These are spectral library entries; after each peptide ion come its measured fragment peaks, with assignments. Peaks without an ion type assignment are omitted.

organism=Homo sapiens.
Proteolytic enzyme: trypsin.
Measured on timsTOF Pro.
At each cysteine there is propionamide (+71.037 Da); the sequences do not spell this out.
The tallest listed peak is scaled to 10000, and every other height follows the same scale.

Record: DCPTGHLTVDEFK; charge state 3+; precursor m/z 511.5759
245.077: 1130 "internal DE"; 262.087: 4465 "a2"; 290.083: 1453 "b2"; 294.182: 3962 "y2"; 393.190: 3369 "internal PTGH"
405.220: 1499 "y3-H2O"; 409.220: 1276 "internal TGHL"; 494.761: 2343 "y8++"; 506.272: 2092 "internal PTGHL"; 523.274: 2009 "y9++"
538.248: 1759 "y4"; 573.793: 3181 "y10++"; 613.316: 1296 "y11-H2O++"; 622.322: 10000 "y11++"; 637.324: 1255 "y5"
738.367: 9121 "y6"; 851.453: 5967 "y7"; 988.502: 1244 "y8"; 1045.528: 2009 "y9"; 1146.583: 1005 "y10"
ID confidence: 99%

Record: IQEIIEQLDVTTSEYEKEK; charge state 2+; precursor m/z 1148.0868
242.146: 2739 "b2"; 371.195: 7869 "b3"; 404.252: 2848 "y3"; 484.282: 10000 "b4"; 580.335: 1696 "b5-NH3"
597.363: 1478 "b5"; 696.357: 1500 "y5"; 708.392: 2305 "b6-H2O"; 726.408: 3869 "b6"; 854.462: 2521 "b7"
962.996: 1870 "y16++"; 1082.554: 1522 "b9"; 1114.526: 2261 "y9"; 1139.582: 1673 "precursor-NH3++"; 1213.576: 1761 "y10"
1328.599: 1456 "y11"
ID confidence: 99%

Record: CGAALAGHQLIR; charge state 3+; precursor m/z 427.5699
232.077: 400 "b2"; 303.115: 564 "b3"; 323.149: 1069 "internal GHQ"; 333.709: 710 "y5++"; 353.704: 348 "y6-NH3++"
362.218: 385 "y6++"; 374.151: 382 "b4"; 379.208: 352 "internal HQL"; 394.184: 638 "internal AGHQ"; 397.736: 1152 "y7++"
401.287: 1584 "y3"; 436.230: 839 "internal GHQL"; 489.796: 396 "y9++"; 511.335: 352 "y4-H2O"; 512.319: 1229 "y4-NH3"
529.347: 5596 "y4"; 649.374: 339 "y5-NH3"; 666.405: 1655 "y5"; 706.399: 739 "y6-NH3"; 723.426: 6479 "y6"
777.445: 505 "y7-NH3"; 794.462: 10000 "y7"; 907.546: 3232 "y8"; 978.586: 837 "y9"
ID confidence: 99%

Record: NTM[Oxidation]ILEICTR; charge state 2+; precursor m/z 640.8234
433.178: 3723 "y3-NH3"; 450.218: 2029 "y3"; 476.222: 3873 "b4"; 563.300: 3779 "y4"; 632.309: 2914 "precursor-NH3++"
692.343: 7103 "y5"; 805.423: 10000 "y6"; 918.510: 7568 "y7"; 1065.538: 1406 "y8"; 1066.543: 1647 "y8 isotope"
ID confidence: 99%